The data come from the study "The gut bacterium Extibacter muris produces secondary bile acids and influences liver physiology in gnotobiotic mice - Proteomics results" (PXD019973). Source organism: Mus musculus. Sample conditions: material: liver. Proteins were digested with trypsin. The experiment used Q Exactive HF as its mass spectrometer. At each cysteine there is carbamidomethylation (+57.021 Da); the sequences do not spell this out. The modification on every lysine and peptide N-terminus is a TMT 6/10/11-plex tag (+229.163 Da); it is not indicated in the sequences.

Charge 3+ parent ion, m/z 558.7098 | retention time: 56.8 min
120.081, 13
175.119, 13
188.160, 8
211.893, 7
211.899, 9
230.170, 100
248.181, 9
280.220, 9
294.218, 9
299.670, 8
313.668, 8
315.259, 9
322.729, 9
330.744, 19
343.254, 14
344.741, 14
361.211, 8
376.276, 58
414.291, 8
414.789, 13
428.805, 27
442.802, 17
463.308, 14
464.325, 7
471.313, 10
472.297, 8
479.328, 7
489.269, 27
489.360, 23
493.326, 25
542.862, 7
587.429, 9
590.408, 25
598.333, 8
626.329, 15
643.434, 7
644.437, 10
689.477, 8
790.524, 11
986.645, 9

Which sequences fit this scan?
KTPVTVTLK
Confidence: high, 99%
Also possible: nothing close

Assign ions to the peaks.
230.170 [intact tag] | 294.218 [b1^2+] | 344.741 [b2^2+] | 376.276 [y1] | 442.802 [b4^2+] | 489.360 [y2] | 493.326 [b5^2+] | 542.862 [b6^2+] | 587.429 [b1] | 590.408 [y3] | 689.477 [y4] | 790.524 [y5] | 986.645 [y7]

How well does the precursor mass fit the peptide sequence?
Expected m/z 558.7093; deviation +1.0 ppm.

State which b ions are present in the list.
b1, b2, b4, b5 and b6.

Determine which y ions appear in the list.
y1, y2, y3, y4, y5 and y7.

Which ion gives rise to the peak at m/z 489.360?
What appears at m/z 489.360 is y2, namely the last 2 residues (LK), charge 1+.